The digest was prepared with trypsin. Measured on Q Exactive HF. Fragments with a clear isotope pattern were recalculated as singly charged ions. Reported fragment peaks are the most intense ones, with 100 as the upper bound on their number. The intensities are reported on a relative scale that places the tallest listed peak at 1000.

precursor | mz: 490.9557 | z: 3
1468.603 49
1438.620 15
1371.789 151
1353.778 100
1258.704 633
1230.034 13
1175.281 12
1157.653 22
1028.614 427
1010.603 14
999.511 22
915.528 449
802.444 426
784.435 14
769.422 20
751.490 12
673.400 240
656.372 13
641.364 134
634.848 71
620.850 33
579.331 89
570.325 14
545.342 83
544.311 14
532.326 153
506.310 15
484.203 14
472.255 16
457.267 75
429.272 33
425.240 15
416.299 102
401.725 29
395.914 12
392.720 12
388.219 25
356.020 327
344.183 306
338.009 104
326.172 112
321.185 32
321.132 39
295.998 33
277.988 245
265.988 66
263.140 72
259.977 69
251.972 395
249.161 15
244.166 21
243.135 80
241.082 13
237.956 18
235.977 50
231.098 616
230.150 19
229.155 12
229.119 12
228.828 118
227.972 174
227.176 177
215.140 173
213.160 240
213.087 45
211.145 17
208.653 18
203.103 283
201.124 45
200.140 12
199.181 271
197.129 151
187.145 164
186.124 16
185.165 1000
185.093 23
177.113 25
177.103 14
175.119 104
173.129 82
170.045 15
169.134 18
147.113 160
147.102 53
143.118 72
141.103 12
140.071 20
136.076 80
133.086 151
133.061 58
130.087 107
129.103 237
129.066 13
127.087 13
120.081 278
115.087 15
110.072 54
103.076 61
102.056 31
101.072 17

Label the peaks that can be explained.
147.11 = y1, 416.30 = y3, 208.65 = y3++, 545.34 = y4, 673.40 = y5, 802.44 = y6, 401.73 = y6++, 915.53 = y7, 1028.61 = y8, 1157.65 = y9, 579.33 = y9++, 1258.70 = y10, 1371.79 = y11, 213.16 = b2, 129.10 = y1-H2O, 130.09 = y1-NH3, 200.14 = y3-NH3++, 656.37 = y5-NH3, 784.44 = y6-H2O, 392.72 = y6-H2O++, 1010.60 = y8-H2O, 570.33 = y9-H2O++, 620.85 = y10-H2O++, 1353.78 = y11-H2O, 425.24 = b4-H2O, 185.17 = a2, 187.15 = int LT-CO, 197.13 = int LT-H2O, 199.18 = int LL-CO, 203.10 = int TE-CO, 213.09 = int TE-H2O, 215.14 = int LT, 227.18 = int LL, 231.10 = int TE, 243.14 = int EL, 326.17 = int LTE-H2O, 344.18 = int LTE, 457.27 = int LTEL, 101.07 = imm. Q, 102.06 = imm. E

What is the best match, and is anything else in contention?
VLTELLEQERLK - almost certain

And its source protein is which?
Treacle protein (Tcof1, O08784), residues 1162 to 1173.

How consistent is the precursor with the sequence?
Computed m/z 490.9557, giving 0.0 ppm error.

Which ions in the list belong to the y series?
y1, y3, y4, y5, y6, y7, y8, y9, y10 and y11.

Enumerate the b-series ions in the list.
b2.